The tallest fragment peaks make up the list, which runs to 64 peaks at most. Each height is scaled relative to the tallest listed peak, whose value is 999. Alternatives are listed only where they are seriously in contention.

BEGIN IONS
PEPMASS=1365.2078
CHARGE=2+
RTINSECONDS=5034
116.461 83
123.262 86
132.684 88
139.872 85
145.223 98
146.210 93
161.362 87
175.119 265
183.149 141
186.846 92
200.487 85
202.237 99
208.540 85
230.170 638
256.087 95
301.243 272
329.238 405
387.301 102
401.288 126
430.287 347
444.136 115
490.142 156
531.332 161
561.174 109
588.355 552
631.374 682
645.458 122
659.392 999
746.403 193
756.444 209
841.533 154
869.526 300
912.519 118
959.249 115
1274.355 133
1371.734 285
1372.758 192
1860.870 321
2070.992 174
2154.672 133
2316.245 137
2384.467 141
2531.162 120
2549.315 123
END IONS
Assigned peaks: y(1) +R at 175.119, y(3) +LI at 401.288, y(5) +TE at 631.374, y(6) +D at 746.403, y(12) at 1371.734, y(17) at 1860.870, b(1) +[+229.1629]-V at 329.238, b(2) +T at 430.287, b(3) +T at 531.332, b(4) +G at 588.355, b(5) +A at 659.392, b(6) +P at 756.444, b(7) +I at 869.526, a(1) at 301.243, a(7) at 841.533, int(PC[+45.9877]GAD) at 490.142, int(PC[+45.9877]GADA) at 561.174, tag ion at 230.170
Matches:
1) [+229.1629]-VTTGAPIPC[+45.9877]GADAVVQVEDTELIR - near certain, 99%
Modified residues: a TMT 6/10/11-plex tag on the N-terminus and methylthio (MMTS) blocking on C9; Chemical formula: C114[13C]4H198N29[15N]O39S2; Explained intensity: 68%; Observed mass: 2728.401 Da; Order not fixed by the main ion series: P8-D12, A13-E18, T20-E21

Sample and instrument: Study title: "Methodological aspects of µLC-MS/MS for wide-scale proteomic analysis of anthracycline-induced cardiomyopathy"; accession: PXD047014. Origin (species): Oryctolagus cuniculus. Conditions of this sample: strain: New Zealand White; material: left ventricular myocardium; tmt channels: daunorubicin-treated and saline control, 3 animals each. The digesting enzyme was trypsin. Measured on Q Exactive (HCD).